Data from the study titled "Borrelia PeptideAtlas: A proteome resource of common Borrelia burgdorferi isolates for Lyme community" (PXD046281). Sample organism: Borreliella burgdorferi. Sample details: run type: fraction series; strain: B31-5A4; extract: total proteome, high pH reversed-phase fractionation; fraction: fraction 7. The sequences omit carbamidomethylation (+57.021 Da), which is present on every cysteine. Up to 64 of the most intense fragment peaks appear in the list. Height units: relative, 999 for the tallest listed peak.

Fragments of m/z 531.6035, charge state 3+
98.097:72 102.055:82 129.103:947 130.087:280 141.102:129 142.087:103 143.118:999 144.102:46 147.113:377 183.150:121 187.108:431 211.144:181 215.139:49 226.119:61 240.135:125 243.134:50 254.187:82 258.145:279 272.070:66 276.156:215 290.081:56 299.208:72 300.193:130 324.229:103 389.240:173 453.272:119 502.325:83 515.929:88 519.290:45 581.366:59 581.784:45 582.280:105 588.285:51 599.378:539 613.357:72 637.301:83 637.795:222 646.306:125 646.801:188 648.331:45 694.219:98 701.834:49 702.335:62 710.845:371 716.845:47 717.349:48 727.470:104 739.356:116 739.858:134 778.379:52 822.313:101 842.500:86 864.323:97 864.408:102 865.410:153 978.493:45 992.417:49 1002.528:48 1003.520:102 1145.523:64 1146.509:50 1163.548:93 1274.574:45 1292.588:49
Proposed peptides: no peptide assigned
Neutral mass: 1591.789 Da